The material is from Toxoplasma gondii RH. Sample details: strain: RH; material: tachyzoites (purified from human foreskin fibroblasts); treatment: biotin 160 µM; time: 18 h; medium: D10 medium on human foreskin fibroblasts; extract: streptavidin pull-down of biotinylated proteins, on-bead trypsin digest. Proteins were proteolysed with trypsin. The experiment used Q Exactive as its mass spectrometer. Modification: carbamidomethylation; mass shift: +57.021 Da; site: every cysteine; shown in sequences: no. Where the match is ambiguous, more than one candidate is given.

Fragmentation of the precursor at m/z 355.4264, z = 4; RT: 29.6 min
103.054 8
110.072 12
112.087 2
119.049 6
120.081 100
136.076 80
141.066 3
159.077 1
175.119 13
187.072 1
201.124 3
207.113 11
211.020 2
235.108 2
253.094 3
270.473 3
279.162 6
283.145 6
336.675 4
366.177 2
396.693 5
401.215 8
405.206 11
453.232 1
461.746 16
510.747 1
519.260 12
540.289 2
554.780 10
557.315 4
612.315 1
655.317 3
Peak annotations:
* 175.119 = y1+
* 401.215 = y3+
* 557.315 = y4+
* 279.162 = y4++
* 336.675 = y5++
* 405.206 = y6++
* 270.473 = y6+++
* 461.746 = y7++
* 519.260 = y8++
* 554.780 = y9++
* 540.289 = y4-NH3+
* 655.317 = y5-NH3+
* 396.693 = y6-NH3++
* 453.232 = y7-NH3++
* 510.747 = y8-NH3++
* 283.145 = a2+
* 159.077 = int AD-CO
* 187.072 = int AD
* 207.113 = int YA-CO
* 235.108 = int YA
* 253.094 = int HD
* 366.177 = int DLH
* 110.072 = immonium H
* 112.087 = immonium R-NH3
* 120.081 = immonium F
* 136.076 = immonium Y
Ranking:
#1 FYADLHDRPER	99%
Theoretical neutral mass: 1417.6739 Da | Precursor error: +1.9 ppm | Bonds covered: 8 of 10 | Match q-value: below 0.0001 | Neutral mass: 1417.676 Da | Residues whose order the peaks leave open: F1-Y2, P9-E10